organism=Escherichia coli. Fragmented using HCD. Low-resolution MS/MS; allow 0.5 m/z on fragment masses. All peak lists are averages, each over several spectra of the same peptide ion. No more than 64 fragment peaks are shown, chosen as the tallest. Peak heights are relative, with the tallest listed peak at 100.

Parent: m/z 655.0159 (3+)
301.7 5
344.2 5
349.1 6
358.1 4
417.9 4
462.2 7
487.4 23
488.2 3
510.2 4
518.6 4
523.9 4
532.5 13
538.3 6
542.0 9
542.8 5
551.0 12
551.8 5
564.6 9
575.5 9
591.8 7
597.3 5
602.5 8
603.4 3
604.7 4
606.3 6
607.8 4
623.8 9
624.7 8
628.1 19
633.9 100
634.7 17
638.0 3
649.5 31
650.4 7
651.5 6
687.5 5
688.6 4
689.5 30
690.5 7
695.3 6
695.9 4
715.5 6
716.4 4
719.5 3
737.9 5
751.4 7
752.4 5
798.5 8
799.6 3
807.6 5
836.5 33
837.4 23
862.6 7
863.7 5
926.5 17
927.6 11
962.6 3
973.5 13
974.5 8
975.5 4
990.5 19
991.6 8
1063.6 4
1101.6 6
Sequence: RQIGM(ox)IFQHFNLLSSR
Confidence: 0.99
Modifications: oxidation on M5
Chemical formula: C87H139N27O23S
Theoretical neutral mass: 1962.0258 Da
Bond coverage: 9 of 15
Source protein: Methionine import ATP-binding protein MetN (metN, P30750)
Species: Escherichia coli
Order not shown by the fragments: R1-M5, S14-R16
Peak assignments: y3 +SSR (349.1) | y4 +L (462.2) | y5 +L (575.5) | y6 +N (689.5) | y7 +F (836.5) | y8 +H (973.5) | y9 +Q (1101.6) | b5 (602.5) | b5++ (301.7) | b6 +I (715.5) | b7 +F (862.6) | b8 +Q (990.5) | b9++ +H (564.6) | b10++ +F (638.0) | b12++ +NL (751.4) | a6 (687.5) | b5 isotope (603.4) | y6 isotope (690.5) | y7 isotope (837.4) | y8 isotope (974.5) | b8 isotope (991.6)